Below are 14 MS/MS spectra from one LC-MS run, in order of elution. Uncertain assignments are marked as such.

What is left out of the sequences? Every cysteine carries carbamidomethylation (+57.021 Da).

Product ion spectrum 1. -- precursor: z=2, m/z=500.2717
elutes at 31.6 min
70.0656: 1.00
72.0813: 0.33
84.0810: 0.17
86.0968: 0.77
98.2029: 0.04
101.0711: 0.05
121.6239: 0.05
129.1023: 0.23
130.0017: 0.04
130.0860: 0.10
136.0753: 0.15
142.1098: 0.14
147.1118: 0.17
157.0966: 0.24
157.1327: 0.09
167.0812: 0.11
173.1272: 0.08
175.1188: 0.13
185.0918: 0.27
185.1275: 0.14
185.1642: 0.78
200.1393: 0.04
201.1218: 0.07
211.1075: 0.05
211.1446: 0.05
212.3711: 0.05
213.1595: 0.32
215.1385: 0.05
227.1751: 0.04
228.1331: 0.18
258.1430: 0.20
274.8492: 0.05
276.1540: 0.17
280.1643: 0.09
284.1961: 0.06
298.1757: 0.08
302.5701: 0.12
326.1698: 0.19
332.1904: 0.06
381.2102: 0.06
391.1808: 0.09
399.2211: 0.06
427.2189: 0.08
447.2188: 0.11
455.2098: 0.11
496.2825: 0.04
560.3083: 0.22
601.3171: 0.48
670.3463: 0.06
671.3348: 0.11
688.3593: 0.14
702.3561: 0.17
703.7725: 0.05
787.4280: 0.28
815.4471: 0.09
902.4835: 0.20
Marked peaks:
147.1118,y1
276.1540,y2
391.1808,y3
601.3171,y5
702.3561,y6
815.4471,y7
902.4835,y8
185.0918,b2
298.1757,b3
399.2211,b4
496.2825,b5
129.1023,y1-H2O
130.0860,y1-NH3
258.1430,y2-H2O
167.0812,b2-H2O
280.1643,b3-H2O
381.2102,b4-H2O
157.0966,a2
173.1272,int. SL-CO
201.1218,int. SL
211.1446,int. PL
215.1385,int. LT
326.1698,int. PLD
427.2189,int. TPLD
455.2098,int. PLDE
70.0656,immonium P
84.0810,immonium K-NH3
86.0968,immonium L/I
Putative peptide: PSLTPLDEK [0.99]
Elemental formula: C44H74N10O16

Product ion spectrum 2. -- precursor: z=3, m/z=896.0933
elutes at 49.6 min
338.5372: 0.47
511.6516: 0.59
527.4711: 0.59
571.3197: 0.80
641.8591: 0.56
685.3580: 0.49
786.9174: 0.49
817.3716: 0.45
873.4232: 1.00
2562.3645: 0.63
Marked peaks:
571.3197,y5
685.3580,y6
873.4232,y8
Putative peptide: LKPEEYQGGTFTISNM(ox)GMNPAVER selected as M+1 [0.55]

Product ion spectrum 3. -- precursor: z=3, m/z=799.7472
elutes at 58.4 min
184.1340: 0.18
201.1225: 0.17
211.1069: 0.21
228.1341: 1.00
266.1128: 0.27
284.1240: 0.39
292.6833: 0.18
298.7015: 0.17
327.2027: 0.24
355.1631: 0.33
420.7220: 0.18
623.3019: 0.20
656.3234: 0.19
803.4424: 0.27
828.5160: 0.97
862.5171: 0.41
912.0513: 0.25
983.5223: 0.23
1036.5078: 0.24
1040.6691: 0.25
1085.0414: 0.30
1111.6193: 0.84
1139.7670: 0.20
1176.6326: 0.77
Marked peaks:
803.4424,y7
1176.6326,y10
1085.0414,y20^2+
228.1341,b2
327.2027,b3
211.1069,b2-NH3
Putative peptide: VQVAGDAVVDHEPLYGPTYLPR selected as M+1 [0.60]

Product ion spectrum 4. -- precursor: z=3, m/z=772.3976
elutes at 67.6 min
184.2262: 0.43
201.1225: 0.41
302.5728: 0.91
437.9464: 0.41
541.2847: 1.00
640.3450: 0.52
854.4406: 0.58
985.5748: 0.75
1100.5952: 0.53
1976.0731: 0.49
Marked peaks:
541.2847,y5
640.3450,y6
854.4406,y8
201.1225,b2
Putative peptide: LSTLYDKYIEYADVVATHGR selected as M+1 [0.60]

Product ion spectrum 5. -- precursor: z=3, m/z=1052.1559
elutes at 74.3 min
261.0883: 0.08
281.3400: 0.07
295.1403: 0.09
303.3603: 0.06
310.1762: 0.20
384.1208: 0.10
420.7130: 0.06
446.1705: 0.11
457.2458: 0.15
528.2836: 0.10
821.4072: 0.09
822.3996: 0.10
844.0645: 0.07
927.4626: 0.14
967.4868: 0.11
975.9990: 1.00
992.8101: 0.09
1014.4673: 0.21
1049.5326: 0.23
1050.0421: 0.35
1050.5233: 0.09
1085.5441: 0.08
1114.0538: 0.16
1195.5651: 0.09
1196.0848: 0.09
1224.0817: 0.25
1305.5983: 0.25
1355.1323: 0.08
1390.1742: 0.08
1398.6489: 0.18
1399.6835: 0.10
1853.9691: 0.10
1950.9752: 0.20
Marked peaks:
310.1762,y2
457.2458,y3
528.2836,y4
1085.5441,y9
822.3996,y14^2+
1853.9691,y16
927.4626,y16^2+
1950.9752,y17
975.9990,y17^2+
1049.5326,y18^2+
1114.0538,y19^2+
1195.5651,y20^2+
1224.0817,y21^2+
1305.5983,y22^2+
1355.1323,y23^2+
1398.6489,y24^2+
446.1705,b4
967.4868,y17-NH3^2+
1390.1742,y24-NH3^2+
295.1403,b3-CH4SO
384.1208,int. M(diox)GY
1050.0421,y18^2+ isotope
Putative peptide: NPM(ox)SVM(diox)GYEFPPLLQTTDRDSAQAFYK [0.85]
Elemental formula: C139H208N34O46S2

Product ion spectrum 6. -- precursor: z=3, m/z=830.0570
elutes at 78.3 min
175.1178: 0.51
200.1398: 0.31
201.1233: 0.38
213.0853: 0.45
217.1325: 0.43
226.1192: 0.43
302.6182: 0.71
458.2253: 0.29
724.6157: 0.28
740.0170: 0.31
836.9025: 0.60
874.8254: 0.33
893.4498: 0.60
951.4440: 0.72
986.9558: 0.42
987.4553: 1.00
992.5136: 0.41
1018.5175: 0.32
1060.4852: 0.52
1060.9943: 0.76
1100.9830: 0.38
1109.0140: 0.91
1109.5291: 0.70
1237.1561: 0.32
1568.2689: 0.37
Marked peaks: none made
Putative peptide: unassigned

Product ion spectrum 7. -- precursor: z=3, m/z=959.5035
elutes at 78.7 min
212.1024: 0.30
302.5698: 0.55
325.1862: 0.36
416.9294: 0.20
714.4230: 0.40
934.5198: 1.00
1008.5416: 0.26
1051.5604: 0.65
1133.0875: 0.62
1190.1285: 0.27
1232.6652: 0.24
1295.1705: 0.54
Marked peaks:
714.4230,y12^2+
934.5198,y16^2+
1051.5604,y18^2+
1133.0875,y19^2+
1295.1705,y22^2+
212.1024,int. PN
325.1862,int. PNL
Putative peptide: AGSAPNLYSFPNNDALAQQLRPYVLR selected as M+1 [0.60]

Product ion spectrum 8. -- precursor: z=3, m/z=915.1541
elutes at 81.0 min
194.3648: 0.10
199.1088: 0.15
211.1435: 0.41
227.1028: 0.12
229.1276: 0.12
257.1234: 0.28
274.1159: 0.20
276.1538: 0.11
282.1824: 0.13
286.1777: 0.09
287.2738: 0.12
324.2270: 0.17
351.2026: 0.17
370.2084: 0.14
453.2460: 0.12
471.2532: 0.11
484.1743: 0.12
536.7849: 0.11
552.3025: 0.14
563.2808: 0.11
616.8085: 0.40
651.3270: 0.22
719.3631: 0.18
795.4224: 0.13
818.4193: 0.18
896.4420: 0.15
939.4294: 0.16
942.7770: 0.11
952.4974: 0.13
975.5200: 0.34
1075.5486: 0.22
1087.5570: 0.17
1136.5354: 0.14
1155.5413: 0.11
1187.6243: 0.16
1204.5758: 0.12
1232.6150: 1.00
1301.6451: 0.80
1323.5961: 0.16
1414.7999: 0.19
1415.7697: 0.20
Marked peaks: none made
Putative peptide: unassigned

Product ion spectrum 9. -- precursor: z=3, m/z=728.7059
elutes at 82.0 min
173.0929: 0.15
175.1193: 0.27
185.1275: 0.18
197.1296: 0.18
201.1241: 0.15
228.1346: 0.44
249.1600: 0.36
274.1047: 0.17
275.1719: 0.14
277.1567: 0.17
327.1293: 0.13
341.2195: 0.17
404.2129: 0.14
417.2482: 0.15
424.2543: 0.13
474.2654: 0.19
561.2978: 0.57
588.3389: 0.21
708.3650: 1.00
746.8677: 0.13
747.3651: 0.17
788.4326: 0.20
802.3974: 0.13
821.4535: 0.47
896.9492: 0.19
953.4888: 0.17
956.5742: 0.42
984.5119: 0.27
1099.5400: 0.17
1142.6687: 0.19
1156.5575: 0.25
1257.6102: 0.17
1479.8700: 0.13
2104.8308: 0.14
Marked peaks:
175.1193,y1
417.2482,y3
474.2654,y4
561.2978,y5
708.3650,y6
821.4535,y7
984.5119,y8
1099.5400,y9
1156.5575,y10
1257.6102,y11
228.1346,b2
341.2195,b3
173.0929,int. TA
249.1600,int. YL-CO
274.1047,int. TGD
277.1567,int. YL
Putative peptide: LNLVENTAATGDYLFSGLER selected as M+1 [0.98]
Elemental formula: C96H151N25O33

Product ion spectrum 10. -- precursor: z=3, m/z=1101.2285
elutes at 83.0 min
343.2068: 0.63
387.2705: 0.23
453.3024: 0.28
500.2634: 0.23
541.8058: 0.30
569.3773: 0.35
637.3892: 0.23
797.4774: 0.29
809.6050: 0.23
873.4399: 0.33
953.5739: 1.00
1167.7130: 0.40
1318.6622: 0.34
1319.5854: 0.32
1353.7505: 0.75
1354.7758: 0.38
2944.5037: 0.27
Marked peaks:
343.2068,y3
569.3773,y5
797.4774,y7
953.5739,y9
1167.7130,y11
1353.7505,y13
Putative peptide: SESDGAGGVIEKEEGETTAVGETLGVLDLLPAR selected as M+2 [0.60]

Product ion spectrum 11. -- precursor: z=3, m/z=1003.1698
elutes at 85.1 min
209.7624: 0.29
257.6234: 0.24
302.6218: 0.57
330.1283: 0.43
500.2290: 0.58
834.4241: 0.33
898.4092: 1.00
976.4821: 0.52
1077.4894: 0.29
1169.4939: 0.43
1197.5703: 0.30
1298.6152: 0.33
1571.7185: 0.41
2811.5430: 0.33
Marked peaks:
898.4092,y7
1197.5703,y10
1298.6152,y11
1571.7185,y13
976.4821,y17^2+
500.2290,b5
330.1283,int. EEA
Putative peptide: GIEEAIEAEIPLAVCITEGIPQHDM(ox)VR selected as M+1 [0.55]

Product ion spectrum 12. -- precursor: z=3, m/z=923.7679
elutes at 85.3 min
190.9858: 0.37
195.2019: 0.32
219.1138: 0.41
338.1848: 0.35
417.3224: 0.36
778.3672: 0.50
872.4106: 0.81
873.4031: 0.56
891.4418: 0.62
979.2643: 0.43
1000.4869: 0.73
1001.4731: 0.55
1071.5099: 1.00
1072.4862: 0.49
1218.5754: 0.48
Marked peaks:
338.1848,y2
872.4106,y6
1000.4869,y7
1071.5099,y8
1218.5754,y9
219.1138,b2
778.3672,b7
Putative peptide: FAVLM(ox)AEIGEQEDTFAQYLEEYR selected as M+1 [0.90]
Elemental formula: C124H182N28O42S

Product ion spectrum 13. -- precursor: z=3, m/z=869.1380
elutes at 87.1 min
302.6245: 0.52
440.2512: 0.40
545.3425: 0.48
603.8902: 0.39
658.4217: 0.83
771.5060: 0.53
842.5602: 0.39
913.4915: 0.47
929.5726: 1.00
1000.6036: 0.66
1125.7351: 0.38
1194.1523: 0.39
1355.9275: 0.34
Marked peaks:
545.3425,y5
658.4217,y6
771.5060,y7
842.5602,y8
929.5726,y9
1000.6036,y10
440.2512,b4
913.4915,b9
Putative peptide: PTLQTSTLAFLGGGNM(ox)ASAIISGLLR [0.90]
Elemental formula: C114H193N31O36S

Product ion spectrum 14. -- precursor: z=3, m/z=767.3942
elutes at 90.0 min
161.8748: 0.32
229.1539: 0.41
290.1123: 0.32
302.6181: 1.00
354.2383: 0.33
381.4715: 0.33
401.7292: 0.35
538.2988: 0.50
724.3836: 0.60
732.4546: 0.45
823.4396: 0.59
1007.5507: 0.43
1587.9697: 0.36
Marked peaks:
538.2988,y4
724.3836,y5
823.4396,y6
1007.5507,y8
Putative peptide: LAGDENVQYLGMALVWLYSR selected as M+2 [0.60]

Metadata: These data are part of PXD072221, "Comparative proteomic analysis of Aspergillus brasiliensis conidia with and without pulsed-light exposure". The sample comes from Aspergillus brasiliensis CBS 101740. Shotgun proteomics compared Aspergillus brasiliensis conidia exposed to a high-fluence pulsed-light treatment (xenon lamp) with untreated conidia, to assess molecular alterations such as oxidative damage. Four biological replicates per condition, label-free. Conditions of this sample: strain: CBS 101740; material: conidia; treatment: pulsed light; dose: 1.24 J/cm2. Peptides were produced with trypsin as the protease. Mass spectrometer: Q Exactive HF.